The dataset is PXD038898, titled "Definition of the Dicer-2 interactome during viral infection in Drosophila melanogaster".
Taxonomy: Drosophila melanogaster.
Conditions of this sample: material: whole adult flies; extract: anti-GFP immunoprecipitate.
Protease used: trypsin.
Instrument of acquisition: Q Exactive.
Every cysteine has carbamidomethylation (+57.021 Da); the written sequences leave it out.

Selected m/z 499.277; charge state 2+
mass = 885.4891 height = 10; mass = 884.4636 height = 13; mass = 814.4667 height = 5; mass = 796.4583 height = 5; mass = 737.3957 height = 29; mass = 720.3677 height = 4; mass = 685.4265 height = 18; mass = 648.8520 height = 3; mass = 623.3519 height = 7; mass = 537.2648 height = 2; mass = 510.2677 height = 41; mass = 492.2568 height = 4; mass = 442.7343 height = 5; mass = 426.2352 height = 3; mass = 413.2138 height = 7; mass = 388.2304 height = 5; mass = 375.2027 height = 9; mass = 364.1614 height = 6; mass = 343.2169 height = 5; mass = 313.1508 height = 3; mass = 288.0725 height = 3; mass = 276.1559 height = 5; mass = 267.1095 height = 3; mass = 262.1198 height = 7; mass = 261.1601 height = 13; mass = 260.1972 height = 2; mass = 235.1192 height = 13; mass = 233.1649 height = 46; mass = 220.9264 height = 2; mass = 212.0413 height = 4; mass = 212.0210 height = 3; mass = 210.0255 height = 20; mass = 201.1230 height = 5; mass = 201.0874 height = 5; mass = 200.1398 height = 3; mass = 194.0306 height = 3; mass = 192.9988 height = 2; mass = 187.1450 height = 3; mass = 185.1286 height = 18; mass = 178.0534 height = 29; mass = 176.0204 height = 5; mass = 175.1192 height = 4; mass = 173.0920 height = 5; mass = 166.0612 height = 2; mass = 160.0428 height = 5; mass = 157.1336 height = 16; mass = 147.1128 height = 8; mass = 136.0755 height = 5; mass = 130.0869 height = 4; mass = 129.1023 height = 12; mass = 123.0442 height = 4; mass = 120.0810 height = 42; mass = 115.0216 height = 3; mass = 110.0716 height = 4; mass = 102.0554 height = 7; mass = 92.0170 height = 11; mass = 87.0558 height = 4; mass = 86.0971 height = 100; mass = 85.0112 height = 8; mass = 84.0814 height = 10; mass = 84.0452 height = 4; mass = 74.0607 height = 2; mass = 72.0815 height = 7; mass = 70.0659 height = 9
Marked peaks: immonium P (70.0659); immonium E-H2O (84.0452); immonium K-NH3 (84.0814); immonium L/I (86.0971); immonium N (87.0558); immonium E (102.0554); immonium H (110.0716); immonium F (120.0810); y1-H2O+ (129.1023); y1-NH3+ (130.0869); y1+ (147.1128); a2+ (233.1649); internal-PH (235.1192); b2+ (261.1601); internal-FN (262.1198); internal-HE (267.1095); y2+ (276.1559); internal-PHE (364.1614); b3+ (375.2027); y3+ (413.2138); y7++ (442.7343); y4-H2O+ (492.2568); y4+ (510.2677); y5+ (623.3519); y6-NH3+ (720.3677); y6+ (737.3957); y7+ (884.4636)
ID: LFNLPHEK, probability 0.99
Modified residues: none
Molecular formula: C47H72N12O12
Observed mass: 996.539 Da